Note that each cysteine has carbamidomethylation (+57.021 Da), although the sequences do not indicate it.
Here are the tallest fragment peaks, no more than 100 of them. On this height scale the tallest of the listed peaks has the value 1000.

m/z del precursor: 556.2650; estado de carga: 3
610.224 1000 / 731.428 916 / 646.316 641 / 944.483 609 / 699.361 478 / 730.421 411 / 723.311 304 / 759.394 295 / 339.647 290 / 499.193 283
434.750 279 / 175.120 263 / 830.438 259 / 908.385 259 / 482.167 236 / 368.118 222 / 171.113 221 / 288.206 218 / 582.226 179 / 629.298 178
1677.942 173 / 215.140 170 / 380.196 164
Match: DHDNQINALNDEIR (near certain)
Calculated mass: 1665.7707 Da | Bond coverage: 9 of 13 | Protein: LTD domain-containing protein (RvY_07809-1, A0A1D1V654) | Residues: 194-207 | Measured neutral mass: 1665.773 Da | Order taken from the database: D1-D3, N10-E12
Fragment ions:
m/z 175.120: y_1
m/z 288.206: y_2
m/z 368.118: b_3
m/z 482.167: b_4
m/z 582.226: a_5
m/z 610.224: b_5
m/z 629.298: y_5-17
m/z 646.316: y_5
m/z 723.311: b_6
m/z 759.394: y_6
m/z 830.438: y_7
m/z 908.385: b_8
m/z 944.483: y_8

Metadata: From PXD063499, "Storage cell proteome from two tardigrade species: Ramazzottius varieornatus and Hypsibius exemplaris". The study's record names Ramazzottius varieornatus and Hypsibius exemplaris. Two tardigrade species with different desiccation tolerance were compared by proteomics of their isolated storage cells, aiming to identify protein differences that could explain the tolerance disparity. Storage cells were isolated from starved adult animals of each species. Sample conditions: material: storage cells; treatment: starved 48 h. Enzymatic digestion was performed using trypsin. The spectra come from Orbitrap Exploris 480, and fragmentation was by HCD.